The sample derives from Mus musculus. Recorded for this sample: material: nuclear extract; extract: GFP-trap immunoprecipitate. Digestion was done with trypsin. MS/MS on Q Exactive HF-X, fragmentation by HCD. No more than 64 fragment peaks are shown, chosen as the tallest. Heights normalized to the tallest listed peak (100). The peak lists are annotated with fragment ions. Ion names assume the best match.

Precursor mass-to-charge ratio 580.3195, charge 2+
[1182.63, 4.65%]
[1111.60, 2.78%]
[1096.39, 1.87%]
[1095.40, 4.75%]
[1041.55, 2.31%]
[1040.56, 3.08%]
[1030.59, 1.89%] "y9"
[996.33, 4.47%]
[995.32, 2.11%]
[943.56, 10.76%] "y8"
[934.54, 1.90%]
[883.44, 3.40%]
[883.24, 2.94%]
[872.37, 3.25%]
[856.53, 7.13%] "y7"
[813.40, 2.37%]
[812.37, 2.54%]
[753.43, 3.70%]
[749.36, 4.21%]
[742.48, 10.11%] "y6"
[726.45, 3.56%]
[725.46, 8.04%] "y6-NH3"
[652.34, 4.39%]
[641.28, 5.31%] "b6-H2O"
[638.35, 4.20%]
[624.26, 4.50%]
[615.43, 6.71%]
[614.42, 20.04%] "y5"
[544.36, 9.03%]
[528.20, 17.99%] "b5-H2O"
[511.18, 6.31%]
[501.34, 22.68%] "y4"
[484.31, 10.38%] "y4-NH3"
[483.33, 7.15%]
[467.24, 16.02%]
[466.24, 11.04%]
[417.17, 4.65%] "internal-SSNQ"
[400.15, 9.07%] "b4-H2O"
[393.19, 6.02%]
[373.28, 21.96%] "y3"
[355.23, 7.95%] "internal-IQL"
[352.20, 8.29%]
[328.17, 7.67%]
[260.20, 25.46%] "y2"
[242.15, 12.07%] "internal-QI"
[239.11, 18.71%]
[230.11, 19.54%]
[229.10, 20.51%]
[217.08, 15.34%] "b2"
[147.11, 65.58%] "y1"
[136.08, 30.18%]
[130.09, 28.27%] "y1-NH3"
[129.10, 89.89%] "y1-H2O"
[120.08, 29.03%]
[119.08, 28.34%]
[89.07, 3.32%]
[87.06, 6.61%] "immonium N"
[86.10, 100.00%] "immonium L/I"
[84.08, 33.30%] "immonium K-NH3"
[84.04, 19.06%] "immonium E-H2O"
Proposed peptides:
* ESSNQIQLLK: confident, 99%
Elemental formula: C49H86N14O18 | Error: -0.0 ppm | Intensity explained: 65% | Cleavages seen: 9 of 9 | Taxon: Mus musculus | Neutral mass: 1158.624 Da | Order taken from the database: none